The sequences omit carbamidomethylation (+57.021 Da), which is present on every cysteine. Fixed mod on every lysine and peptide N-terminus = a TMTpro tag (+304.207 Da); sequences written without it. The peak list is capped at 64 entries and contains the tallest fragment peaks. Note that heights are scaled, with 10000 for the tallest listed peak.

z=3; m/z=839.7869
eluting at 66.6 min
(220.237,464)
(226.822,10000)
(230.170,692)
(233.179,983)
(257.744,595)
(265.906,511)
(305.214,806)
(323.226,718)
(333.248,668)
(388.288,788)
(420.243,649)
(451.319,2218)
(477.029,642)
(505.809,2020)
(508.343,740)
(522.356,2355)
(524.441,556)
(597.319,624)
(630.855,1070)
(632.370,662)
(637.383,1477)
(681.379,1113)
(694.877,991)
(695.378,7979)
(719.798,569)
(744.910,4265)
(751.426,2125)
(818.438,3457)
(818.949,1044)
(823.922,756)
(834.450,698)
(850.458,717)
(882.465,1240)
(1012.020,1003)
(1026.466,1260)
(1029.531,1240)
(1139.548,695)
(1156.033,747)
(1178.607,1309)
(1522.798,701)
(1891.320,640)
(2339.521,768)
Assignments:
ion	m/z
tag ion	305.214
y1	451.319
b4++	505.809
y2	522.356
b6++	630.855
y3	637.383
b7++	695.378
b8++	744.910
y4	751.426
b9++	818.438
y5	882.465
y6	1029.531
Candidates, best first:
1. KASDSYEVFMNDAK (0.99)
Formula: C93[13C]21H180N20[15N]6O34S
Calculated mass: 2516.3403 Da
Share of listed intensity explained: 48%
Protein match: Uncharacterized protein (Bd3850, Q6MGS2)
Residues: 442-455
Taxon: Bdellovibrio bacteriovorus
Measured neutral mass: 2516.339 Da
Residues the ladder does not order: K1-D4, S5-Y6

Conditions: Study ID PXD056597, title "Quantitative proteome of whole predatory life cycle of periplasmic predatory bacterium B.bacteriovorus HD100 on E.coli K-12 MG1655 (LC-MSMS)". The sample was prepared from Bdellovibrio bacteriovorus HD100. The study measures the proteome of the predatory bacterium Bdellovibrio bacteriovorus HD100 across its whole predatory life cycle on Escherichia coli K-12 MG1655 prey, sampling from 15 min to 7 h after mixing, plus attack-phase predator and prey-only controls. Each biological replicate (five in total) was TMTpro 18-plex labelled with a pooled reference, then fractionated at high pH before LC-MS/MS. Conditions of this sample: strain: HD100 and K-12 MG1655; material: cell pellet; genotype: wild type; medium: Ca/HEPES buffer. Cleaved with trypsin. Mass spectrometer used: Orbitrap Fusion Lumos.